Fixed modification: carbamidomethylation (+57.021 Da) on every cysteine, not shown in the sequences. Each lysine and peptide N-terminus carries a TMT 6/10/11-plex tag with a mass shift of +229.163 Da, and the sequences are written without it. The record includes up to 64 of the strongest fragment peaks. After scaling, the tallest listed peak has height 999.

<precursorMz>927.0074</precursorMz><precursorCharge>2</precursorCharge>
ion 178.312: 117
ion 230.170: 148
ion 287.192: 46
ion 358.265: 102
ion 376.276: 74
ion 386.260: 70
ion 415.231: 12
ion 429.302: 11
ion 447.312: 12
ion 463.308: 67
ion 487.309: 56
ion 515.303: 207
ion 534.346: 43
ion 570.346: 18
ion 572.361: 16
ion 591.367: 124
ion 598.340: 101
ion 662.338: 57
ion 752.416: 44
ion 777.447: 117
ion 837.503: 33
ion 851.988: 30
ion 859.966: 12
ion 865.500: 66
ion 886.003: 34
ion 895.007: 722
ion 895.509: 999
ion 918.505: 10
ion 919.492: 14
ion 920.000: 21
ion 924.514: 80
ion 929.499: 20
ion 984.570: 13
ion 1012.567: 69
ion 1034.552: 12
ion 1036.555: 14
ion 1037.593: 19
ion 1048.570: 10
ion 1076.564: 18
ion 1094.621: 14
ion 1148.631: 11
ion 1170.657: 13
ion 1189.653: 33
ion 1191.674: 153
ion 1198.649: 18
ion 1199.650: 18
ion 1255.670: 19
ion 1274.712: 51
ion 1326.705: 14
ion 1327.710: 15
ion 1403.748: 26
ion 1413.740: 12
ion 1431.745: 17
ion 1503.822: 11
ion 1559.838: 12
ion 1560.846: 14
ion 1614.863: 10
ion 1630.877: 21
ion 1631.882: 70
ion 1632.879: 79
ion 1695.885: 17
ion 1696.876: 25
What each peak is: 230.170 cleaved tag, 287.192 b1, 358.265 a2, 376.276 y1, 386.260 b2, 415.231 PGLF internal, 463.308 y2, 487.309 a3, 515.303 b3, 534.346 y3, 591.367 y4, 598.340 b4-64, 662.338 b4, 752.416 b6-64, 777.447 y5, 865.500 b7-64, 895.007 p-64^2+, 895.509 p-64^2+ M+1, 924.514 y6, 929.499 b7, 1012.567 b8-64, 1037.593 y7, 1048.570 a8, 1076.564 b8, 1094.621 y8, 1191.674 y9, 1198.649 b9-64, 1199.650 b9-64 M+1, 1255.670 b10-64, 1274.712 y10-64, 1326.705 b11-64, 1327.710 b11-64 M+1, 1403.748 y11-64, 1413.740 b12-64
First choice: GVEM(+15.99)PGLFWGASK
Estimated confidence: secure
Molecular formula: C80[13C]8H135N17[15N]2O22S
Theoretical neutral mass: 1851.9959 Da
Explained intensity: 84%
Precursor neutral mass: 1852.000 Da
Residues whose order the peaks leave open: none

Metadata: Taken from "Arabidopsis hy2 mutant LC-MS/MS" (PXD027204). The sample was taken from Arabidopsis thaliana. Conditions of this sample: strain: Col-4; material: seedlings; genotype: wild type; medium: half-strength Murashige and Skoog, 1% sucrose, agar; fraction: 5. The digestion used trypsin. MS2 spectra: HCD, acquired on Orbitrap Fusion Lumos.